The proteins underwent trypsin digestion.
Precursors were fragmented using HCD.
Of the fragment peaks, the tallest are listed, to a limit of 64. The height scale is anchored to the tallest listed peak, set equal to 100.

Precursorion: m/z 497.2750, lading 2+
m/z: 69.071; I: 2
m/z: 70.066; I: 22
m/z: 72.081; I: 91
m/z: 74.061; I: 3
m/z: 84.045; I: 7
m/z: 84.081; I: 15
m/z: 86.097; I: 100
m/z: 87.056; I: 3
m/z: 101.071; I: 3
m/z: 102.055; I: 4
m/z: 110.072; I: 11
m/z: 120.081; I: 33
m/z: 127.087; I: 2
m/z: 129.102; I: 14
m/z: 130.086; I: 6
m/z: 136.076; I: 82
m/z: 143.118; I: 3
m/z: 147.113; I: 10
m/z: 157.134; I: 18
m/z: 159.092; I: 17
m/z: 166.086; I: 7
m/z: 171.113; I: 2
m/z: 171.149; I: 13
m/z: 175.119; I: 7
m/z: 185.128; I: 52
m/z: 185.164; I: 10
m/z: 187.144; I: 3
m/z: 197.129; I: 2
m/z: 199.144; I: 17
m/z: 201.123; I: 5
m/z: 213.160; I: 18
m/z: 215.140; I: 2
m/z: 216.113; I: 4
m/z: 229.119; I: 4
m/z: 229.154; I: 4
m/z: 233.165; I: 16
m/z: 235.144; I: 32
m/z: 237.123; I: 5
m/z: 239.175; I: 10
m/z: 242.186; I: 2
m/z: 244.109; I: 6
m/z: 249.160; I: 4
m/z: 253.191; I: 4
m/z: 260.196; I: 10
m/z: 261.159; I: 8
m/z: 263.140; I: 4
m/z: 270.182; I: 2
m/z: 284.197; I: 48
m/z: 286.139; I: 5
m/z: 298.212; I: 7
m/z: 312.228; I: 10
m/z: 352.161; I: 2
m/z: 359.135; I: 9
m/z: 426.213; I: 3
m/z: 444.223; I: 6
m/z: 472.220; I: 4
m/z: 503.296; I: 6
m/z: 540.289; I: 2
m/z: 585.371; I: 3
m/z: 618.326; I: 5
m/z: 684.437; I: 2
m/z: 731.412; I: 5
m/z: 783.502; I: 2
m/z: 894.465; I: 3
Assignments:
- y1, 147.113
- y2, 260.196
- y4, 503.296
- y5, 618.326
- y6, 731.412
- y7, 894.465
- b2, 263.140
- y1-18, 129.102
- y1-17, 130.086
- y2-18, 242.186
- a2, 235.144
- internal LD-28, 201.123
- internal GW-28, 216.113
- internal LD, 229.119
- internal GW, 244.109
- internal LDG, 286.139
- internal DGW, 359.135
- internal LDGW, 472.220
- imm(V), 72.081
- imm(K-17), 84.081
- imm(L/I), 86.097
- imm(Y), 136.076
- imm(W), 159.092
Possible sequences:
1. VYLDGWLK (98%)
PTMs: none
Chemical formula: C49H72N10O12
Theoretical neutral mass: 992.5331 Da
Bond coverage: 6 of 7
Precursor neutral mass: 992.535 Da